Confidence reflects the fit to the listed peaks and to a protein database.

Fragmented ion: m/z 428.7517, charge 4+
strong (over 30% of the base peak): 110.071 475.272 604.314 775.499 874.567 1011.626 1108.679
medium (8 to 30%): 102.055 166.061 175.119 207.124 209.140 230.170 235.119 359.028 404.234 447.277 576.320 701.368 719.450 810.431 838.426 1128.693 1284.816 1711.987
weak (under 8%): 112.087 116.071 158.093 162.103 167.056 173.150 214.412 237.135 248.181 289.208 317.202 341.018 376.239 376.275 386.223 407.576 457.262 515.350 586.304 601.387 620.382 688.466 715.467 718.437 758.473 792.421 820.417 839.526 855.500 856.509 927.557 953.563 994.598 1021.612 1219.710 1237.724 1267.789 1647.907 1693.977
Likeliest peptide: (tmt)-SSAEPHVSGVK(tmt)R (prob. 99%)
Monoisotopic mass: 1710.9783 Da
Error: -0.3 ppm
Backbone bonds with an ion: 9 of 11
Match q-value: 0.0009
Organism: Homo sapiens
Cleavage: one end was not made by the enzyme
Order taken from the database: G9-K11
Fragment assignments: 1011.626 y7+, 874.567 y6+, 604.314 b4+, 775.499 y5+, 475.272 b3+, 1108.679 y8+, 110.071 immonium H, 404.234 b2+, 230.170 intact tag, 235.119 PH internal, 576.320 a4+, 447.277 a3+, 175.119 y1+, 102.055 immonium E, 209.140 HV-CO internal, 1711.987 p+, 701.368 b5+, 207.124 PH-CO internal, 838.426 b6+, 810.431 a6+, 758.473 y5-NH3+, 317.202 b1+, 237.135 HV internal, 515.350 y2-NH3+, 386.223 b2-H2O+, 457.262 b3-H2O+, 586.304 b4-H2O+, 994.598 y7-NH3+, 376.239 a2+, 688.466 y4+, 158.093 y1-NH3+, 601.387 SGVK(tmt) internal, 820.417 b6-H2O+, 112.087 immonium R-NH3, 1219.710 y9-H2O+, 1237.724 y9+, 289.208 a1+

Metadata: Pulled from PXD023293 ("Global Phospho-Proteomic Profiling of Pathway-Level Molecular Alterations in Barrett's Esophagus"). Sample origin: Homo sapiens. Conditions of this sample: material: esophageal biopsy; multiplexed: Barrett's esophagus, paired adjacent normal and non-Barrett's control biopsies. The digesting enzyme was trypsin. The instrument in this experiment was Q Exactive HF-X. Fragments with a clear isotope pattern were recalculated as singly charged ions.